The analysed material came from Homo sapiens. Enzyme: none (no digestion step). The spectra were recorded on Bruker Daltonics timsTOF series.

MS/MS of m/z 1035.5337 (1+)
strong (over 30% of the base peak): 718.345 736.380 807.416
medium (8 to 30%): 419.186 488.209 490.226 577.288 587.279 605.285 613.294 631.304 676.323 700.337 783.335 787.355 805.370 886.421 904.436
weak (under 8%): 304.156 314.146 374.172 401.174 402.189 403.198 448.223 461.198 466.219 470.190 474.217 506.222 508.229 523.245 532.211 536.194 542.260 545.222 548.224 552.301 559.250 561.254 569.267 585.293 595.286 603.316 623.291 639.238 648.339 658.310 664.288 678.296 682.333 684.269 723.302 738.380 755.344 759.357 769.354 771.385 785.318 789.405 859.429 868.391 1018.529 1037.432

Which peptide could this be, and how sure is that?
EVAPSFSSVL - 99%

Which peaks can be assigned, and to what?
403.198 -> internal APSF | 419.186 -> internal PSFS | 466.219 -> b5-H2O | 506.222 -> internal PSFSS | 552.301 -> y5 | 603.316 -> a6 | 605.285 -> internal PSFSSV | 613.294 -> b6-H2O | 631.304 -> b6 | 700.337 -> b7-H2O | 718.345 -> b7 | 736.380 -> y7 | 787.355 -> b8-H2O | 789.405 -> y8-H2O | 805.370 -> b8 | 807.416 -> y8 | 886.421 -> b9-H2O | 904.436 -> b9

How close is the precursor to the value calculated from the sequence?
The mass error is -1.9 ppm, as the calculated m/z is 1035.5357.